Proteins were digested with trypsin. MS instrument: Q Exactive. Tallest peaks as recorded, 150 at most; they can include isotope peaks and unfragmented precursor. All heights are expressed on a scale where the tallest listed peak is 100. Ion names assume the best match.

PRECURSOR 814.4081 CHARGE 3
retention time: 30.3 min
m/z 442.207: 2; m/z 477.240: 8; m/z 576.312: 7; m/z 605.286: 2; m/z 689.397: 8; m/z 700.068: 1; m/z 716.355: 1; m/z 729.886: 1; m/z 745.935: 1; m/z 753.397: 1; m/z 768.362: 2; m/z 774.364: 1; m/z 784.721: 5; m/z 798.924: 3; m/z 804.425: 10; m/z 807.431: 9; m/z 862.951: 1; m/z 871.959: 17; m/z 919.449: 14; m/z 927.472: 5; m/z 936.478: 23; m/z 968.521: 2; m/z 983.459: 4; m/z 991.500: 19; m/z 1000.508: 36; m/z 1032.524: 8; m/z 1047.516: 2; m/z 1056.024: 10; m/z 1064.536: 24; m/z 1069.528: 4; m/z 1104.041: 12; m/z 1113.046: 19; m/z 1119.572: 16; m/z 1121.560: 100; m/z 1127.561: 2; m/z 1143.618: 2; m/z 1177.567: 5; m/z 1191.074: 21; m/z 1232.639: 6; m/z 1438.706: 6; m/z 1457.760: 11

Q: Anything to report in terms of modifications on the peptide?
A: No, none to report.

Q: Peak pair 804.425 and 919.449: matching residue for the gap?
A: The peaks are 115.024 apart, matching aspartate (D) with residue mass 115.027.

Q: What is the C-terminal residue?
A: Arginine, written R.

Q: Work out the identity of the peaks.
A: 1121.560 is y19^2+, 1000.508 is y17^2+, 1064.536 is y18^2+, 936.478 is y16^2+, 1113.046 is y19-NH3^2+, 991.500 is y17-H2O^2+, 871.959 is y15^2+, 1119.572 is y10, 919.449 is y8, 1457.760 is y13, 1056.024 is y18-NH3^2+, 804.425 is y7, 807.431 is y14^2+, 689.397 is y6, 477.240 is y4, 1032.524 is y9, 576.312 is y5, 1232.639 is y11, 927.472 is y16-H2O^2+, 798.924 is y14-NH3^2+, 605.286 is b10^2+, 442.207 is b4, 862.951 is y15-H2O^2+

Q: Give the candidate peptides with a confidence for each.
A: AQNQQEERPQLSLDDLVTSNR
Confidence: 99%

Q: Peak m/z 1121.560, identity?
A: m/z 1121.560 = y19^2+; the last 19 residues (NQQEERPQLSLDDLVTSNR), charge 2+.